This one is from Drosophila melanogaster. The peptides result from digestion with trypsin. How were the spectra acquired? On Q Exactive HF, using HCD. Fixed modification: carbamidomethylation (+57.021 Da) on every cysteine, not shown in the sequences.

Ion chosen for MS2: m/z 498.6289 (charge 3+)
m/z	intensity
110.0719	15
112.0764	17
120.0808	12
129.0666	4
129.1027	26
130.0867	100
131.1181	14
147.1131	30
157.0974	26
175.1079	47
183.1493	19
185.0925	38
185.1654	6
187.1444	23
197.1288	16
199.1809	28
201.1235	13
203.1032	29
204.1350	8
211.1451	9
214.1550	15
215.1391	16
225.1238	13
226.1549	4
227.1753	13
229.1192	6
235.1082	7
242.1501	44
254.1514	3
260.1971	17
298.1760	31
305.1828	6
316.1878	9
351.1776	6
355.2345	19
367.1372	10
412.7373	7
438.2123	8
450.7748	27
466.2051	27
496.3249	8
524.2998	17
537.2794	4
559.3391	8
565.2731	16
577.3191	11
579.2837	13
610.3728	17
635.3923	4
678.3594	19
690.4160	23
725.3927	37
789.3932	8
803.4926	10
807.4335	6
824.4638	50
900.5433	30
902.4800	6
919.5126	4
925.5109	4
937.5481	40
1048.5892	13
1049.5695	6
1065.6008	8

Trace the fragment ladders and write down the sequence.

Since the precursor at m/z 498.6289 has charge 3+, its neutral mass is 1492.865 Da.

Reading from the C-terminal end, the y series starts at water plus a proton (19.018):
y1 147.1131: +128.0953 = K
y2 260.1971: +113.0840 = L/I
y4 496.3249: +236.1278 = a gap that fits H + V (order open)
y5 610.3728: +114.0479 = N
y6 725.3927: +115.0199 = D
y7 824.4638: +99.0711 = V
y8 937.5481: +113.0843 = L/I
y9 1065.6008: +128.0527 = Q
Remaining mass between the last y ion and MH+: 428.27 = a stretch that the mass alone does not identify

Start at 1.007 (a proton) and follow the b series from the N-terminus:
b2 203.1032: +202.0959 = a gap that fits A + M, or T + T (order open)
b3 316.1878: +113.0846 = L/I

Joining the ladders at b 316.1878 and y 1065.6008: 113.09 = L/I

Combined: {202.0959}LLQLVDN{236.1278}LK. These steps give only the mass of each gap. L is written for L/I.

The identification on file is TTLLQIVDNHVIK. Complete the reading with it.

Gap 202.0959 -> TT (202.095)
Gap 236.1278 -> HV (236.127)
Calculated mass 1492.861 Da; observed 1492.865 Da.

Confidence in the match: confident
Identified fragments: 147.1131 y1; 260.1971 y2; 496.3249 y4; 610.3728 y5; 725.3927 y6; 824.4638 y7; 412.7373 y7++; 937.5481 y8; 1065.6008 y9; 203.1032 b2; 316.1878 b3; 129.1027 y1-H2O; 130.0867 y1-NH3; 807.4335 y7-NH3; 1048.5892 y9-NH3; 524.2998 y9-H2O++; 185.0925 b2-H2O; 298.1760 b3-H2O; 175.1079 a2; 187.1444 int. TL-CO; 197.1288 int. TL-H2O; 199.1809 int. LL-CO; 214.1550 int. LQ-CO; 215.1391 int. TL; 227.1753 int. LL; 242.1501 int. LQ; 351.1776 int. NHV; 355.2345 int. LLQ; 367.1372 int. DNH; 466.2051 int. VDNH; 110.0719 Imm-H